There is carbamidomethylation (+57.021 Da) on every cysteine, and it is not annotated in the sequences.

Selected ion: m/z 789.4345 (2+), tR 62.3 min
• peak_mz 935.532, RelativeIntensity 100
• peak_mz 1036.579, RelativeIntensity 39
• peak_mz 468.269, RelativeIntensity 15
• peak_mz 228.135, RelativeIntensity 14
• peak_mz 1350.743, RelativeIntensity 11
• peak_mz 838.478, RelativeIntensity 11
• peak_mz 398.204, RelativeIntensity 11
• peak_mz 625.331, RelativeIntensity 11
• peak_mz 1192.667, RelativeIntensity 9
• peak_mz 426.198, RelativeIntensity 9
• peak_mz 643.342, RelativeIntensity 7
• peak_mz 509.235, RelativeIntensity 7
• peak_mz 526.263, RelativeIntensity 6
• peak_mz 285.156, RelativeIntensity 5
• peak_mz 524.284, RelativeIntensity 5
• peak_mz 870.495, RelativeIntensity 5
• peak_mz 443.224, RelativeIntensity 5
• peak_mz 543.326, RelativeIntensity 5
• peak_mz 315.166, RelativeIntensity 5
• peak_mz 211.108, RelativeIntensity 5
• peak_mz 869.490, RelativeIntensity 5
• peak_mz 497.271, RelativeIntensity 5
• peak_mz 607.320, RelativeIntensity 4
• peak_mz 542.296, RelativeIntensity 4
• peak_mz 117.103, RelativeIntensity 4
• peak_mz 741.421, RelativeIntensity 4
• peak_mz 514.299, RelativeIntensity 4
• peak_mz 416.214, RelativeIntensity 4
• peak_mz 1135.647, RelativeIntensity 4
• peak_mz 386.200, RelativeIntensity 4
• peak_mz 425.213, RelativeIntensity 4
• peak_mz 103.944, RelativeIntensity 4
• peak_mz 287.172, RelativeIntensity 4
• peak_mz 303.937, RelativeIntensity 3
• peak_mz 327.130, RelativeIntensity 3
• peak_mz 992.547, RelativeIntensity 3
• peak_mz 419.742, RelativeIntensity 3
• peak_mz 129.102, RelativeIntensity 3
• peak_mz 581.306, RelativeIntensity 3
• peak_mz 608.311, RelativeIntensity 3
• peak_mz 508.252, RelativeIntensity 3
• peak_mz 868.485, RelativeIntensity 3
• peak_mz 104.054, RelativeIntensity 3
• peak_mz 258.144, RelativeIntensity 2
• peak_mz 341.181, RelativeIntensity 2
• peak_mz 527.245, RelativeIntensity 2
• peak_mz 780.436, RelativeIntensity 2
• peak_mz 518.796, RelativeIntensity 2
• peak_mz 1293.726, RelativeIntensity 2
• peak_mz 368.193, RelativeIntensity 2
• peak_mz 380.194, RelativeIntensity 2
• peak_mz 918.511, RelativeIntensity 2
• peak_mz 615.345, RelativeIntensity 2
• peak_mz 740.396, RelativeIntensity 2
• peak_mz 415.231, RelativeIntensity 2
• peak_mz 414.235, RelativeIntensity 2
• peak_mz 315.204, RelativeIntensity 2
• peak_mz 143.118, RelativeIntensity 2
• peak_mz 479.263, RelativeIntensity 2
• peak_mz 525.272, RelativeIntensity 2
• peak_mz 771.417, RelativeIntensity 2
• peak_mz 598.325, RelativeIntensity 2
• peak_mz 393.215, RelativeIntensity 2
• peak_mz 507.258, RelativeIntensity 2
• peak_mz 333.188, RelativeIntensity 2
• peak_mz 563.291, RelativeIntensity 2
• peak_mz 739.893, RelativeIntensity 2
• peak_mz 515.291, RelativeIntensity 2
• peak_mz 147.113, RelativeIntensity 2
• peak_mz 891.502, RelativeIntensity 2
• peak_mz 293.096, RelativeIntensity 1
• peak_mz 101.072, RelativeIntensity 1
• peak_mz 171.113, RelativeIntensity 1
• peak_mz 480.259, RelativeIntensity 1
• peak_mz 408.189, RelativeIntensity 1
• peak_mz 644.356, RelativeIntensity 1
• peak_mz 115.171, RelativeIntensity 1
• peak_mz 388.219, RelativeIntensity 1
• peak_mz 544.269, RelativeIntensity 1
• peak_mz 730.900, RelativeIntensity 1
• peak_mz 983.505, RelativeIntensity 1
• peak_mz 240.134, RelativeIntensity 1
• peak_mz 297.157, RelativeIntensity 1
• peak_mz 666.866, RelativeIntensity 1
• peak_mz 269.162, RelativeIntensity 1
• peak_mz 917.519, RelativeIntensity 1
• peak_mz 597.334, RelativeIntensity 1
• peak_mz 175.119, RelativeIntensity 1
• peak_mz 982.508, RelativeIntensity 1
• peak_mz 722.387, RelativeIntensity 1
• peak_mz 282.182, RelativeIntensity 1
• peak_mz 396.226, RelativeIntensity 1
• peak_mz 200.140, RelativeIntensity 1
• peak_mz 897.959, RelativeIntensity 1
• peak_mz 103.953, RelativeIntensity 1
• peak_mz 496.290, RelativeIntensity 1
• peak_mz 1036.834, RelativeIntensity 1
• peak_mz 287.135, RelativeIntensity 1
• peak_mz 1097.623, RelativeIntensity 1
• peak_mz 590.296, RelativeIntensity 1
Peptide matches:
1) VQGTGVTPPPTPLGTR - 99%
Mods: none; Theoretical neutral mass: 1576.8573 Da; Backbone bonds with an ion: 11 of 15; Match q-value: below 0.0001; Protein match: Pyridoxal-dependent decarboxylase domain-containing protein 1 (Pdxdc1, Q99K01); Taxon: Mus musculus; Neutral mass: 1576.854 Da; Stretches of unproven order: V1-Q2, P10-T11, P12-L13, G14-T15
Identified fragments: [(175.119, "y1"), (333.188, "y3"), (543.326, "y5"), (741.421, "y7"), (838.478, "y8"), (419.742, "y8^2+"), (935.532, "y9"), (468.269, "y9^2+"), (1036.579, "y10"), (518.796, "y10^2+"), (1135.647, "y11"), (1192.667, "y12"), (1293.726, "y13"), (1350.743, "y14"), (228.135, "b2"), (285.156, "b3"), (386.200, "b4"), (443.224, "b5"), (542.296, "b6"), (643.342, "b7"), (740.396, "b8"), (917.519, "y9-H2O"), (918.511, "y9-NH3"), (666.866, "y14-H2O^2+"), (730.900, "y15-H2O^2+"), (211.108, "b2-NH3"), (368.193, "b4-H2O"), (425.213, "b5-H2O"), (426.198, "b5-NH3"), (524.284, "b6-H2O"), (525.272, "b6-NH3"), (625.331, "b7-H2O"), (722.387, "b8-H2O"), (200.140, "a2"), (415.231, "a5"), (514.299, "a6"), (615.345, "a7"), (780.436, "p-H2O^2+"), (143.118, "int(LG-CO)"), (171.113, "int(LG)"), (240.134, "int(TGV-H2O)"), (258.144, "int(TGV)"), (287.135, "int(QGT)"), (315.166, "int(GTGV)"), (393.215, "int(TPPP)"), (101.072, "imm(Q)")]

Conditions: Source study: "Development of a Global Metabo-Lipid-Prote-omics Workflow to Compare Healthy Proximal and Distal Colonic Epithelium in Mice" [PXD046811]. Biological source: Mus musculus. Sample details: genotype: wild type; health: healthy. The digesting enzyme was trypsin. Fragmentation was carried out by HCD, with Q Exactive HF-X as the instrument.